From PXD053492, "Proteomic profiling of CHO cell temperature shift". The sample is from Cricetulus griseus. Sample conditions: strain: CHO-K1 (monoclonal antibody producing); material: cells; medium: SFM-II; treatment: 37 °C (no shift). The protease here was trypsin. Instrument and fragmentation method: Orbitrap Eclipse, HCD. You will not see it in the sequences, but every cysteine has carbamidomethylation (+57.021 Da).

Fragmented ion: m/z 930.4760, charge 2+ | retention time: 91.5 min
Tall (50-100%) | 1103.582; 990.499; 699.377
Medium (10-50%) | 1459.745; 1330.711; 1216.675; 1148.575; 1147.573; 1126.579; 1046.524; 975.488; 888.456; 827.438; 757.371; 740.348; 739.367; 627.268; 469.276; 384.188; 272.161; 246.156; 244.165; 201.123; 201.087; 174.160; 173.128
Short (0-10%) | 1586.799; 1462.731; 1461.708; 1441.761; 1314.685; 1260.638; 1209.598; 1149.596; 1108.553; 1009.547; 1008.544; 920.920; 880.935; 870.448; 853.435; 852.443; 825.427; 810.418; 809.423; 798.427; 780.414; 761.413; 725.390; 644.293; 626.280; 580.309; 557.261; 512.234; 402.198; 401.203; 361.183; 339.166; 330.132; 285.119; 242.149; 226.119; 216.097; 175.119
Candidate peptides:
1. SLAEENLLYQPQLDAR (firm, 99%)
Modifications: none; Elemental formula: C81H130N22O28; Theoretical neutral mass: 1858.9425 Da; Precursor error: -2.7 ppm; Intensity explained: 65%; Observed mass: 1858.937 Da; Order not fixed by the main ion series: S1-L2, P11-L13
Assignments: 175.119 is y1, 246.156 is y2, 361.183 is y3, 699.377 is y6, 827.438 is y7, 990.499 is y8, 1103.582 is y9, 1216.675 is y10, 1330.711 is y11, 1459.745 is y12, 201.123 is b2, 272.161 is b3, 401.203 is b4, 644.293 is b6, 757.371 is b7, 870.448 is b8, 809.423 is y7-H2O, 810.418 is y7-NH3, 512.234 is b5-H2O, 626.280 is b6-H2O, 627.268 is b6-NH3, 739.367 is b7-H2O, 740.348 is b7-NH3, 852.443 is b8-H2O, 853.435 is b8-NH3, 173.128 is a2, 244.165 is a3, 201.087 is AE internal, 226.119 is QP internal, 242.149 is QL internal, 330.132 is AEE internal